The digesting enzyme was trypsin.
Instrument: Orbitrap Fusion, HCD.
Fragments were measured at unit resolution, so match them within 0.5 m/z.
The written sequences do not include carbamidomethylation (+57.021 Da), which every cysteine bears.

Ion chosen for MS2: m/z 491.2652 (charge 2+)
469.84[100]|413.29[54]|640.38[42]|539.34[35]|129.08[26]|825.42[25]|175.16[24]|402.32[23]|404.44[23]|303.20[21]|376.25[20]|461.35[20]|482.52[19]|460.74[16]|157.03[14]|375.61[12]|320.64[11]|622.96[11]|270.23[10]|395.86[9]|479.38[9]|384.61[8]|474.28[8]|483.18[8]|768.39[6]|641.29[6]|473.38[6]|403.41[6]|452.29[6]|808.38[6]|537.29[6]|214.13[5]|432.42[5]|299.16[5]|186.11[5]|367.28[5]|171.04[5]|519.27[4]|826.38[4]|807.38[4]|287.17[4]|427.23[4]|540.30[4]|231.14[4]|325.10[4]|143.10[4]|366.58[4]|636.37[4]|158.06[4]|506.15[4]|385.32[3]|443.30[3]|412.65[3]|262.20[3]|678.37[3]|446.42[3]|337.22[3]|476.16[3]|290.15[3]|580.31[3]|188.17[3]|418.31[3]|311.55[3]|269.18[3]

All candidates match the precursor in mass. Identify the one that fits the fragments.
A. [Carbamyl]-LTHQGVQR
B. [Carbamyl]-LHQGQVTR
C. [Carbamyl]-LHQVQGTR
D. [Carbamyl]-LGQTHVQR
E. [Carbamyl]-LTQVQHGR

Answer: D
Tally of matched b and y ions: 11 for A, 8 for B, 9 for C, 18 for D and 8 for E.

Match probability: 0.85
Peaks accounted for:
175.16: y1
303.20: y2
402.32: y3
539.34: y4
270.23: y4 2+
640.38: y5
320.64: y5 2+
768.39: y6
825.42: y7
413.29: y7 2+
157.03: b1
214.13: b2
443.30: b4
580.31: b5
808.38: y7-NH3
325.10: b3-NH3
129.08: a1
186.11: a2
404.44: b7 2+ or y7-H2O 2+
482.52: precursor-H2O 2+
403.41: y3 13C
540.30: y4 13C
641.29: y5 13C
826.38: y7 13C